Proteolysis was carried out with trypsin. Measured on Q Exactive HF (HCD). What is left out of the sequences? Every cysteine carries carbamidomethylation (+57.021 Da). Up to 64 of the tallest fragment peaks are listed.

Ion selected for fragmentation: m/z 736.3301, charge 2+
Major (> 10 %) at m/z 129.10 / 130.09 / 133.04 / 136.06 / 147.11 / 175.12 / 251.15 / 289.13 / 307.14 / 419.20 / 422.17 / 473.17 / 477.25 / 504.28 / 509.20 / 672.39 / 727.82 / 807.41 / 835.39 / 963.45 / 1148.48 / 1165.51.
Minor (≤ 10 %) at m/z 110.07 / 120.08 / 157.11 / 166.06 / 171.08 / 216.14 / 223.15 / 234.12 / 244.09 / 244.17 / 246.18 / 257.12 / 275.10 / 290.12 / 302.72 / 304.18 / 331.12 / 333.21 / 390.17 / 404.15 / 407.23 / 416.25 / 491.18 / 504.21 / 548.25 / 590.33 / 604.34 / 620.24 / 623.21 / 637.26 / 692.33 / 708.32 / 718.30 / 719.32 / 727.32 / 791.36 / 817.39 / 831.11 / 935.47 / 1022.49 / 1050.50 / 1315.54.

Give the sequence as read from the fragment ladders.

The precursor's neutral mass is 1470.646 Da, given m/z 736.3301 and charge 2+.

y ions: C-terminus first, starting mass water plus a proton (19.018):
y1 147.11: +128.09 = K
y2 307.14: +160.03 = C(+57.02)
y3 422.17: +115.03 = D
y4 509.20: +87.03 = S
y5 637.26: +128.06 = Q
y? 1315.54: +678.28 = a gap that this step does not resolve
Delta (MH+ - last y): 156.11 = R

From the N-terminus, the b series, with one proton (1.007) as its origin:
b2 304.18: +303.17 = a gap that may be F + R (this step gives no order)
b3 419.20: +115.02 = D
b4 548.25: +129.05 = E
b? 835.39: +287.14 = a gap that may be M + R, or T + W (this step gives no order)
b? 963.45: +128.06 = Q
b? 1165.51: +202.06 = a gap that may be A + M, or D + S (this step gives no order)
From the final b ion to the whole peptide (MH+ minus water): 288.13 = a gap that may be C(+57.02) + K (this step gives no order)

b 304.18 plus y 1315.54 differs from the neutral mass plus two protons by 147.06 = F

Putting the steps together: RFDE[287.14]QSDCK. This is not a full sequence.

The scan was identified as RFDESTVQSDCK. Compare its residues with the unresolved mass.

STV weighs 287.148, for the gap of 287.14.
The peptide's calculated mass is 1470.641 Da.

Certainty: very high, 99%
Assigned peaks: y2 at 307.14, b10 at 1165.51, y1-H2O at 129.10, y1 at 147.11, b3 at 419.20, b7 at 835.39, y4 at 509.20, b8 at 963.45, y1-NH3 at 130.09, precursor-NH3++ at 727.82, imm C(cam) at 133.04, b10-NH3 at 1148.48, y3 at 422.17, y2-H2O at 289.13, precursor-H2O++ at 727.32, y2-NH3 at 290.12, b4 at 548.25, y5-NH3 at 620.24, imm F at 120.08, y5 at 637.26, b7-H2O at 817.39, b2 at 304.18, y11 at 1315.54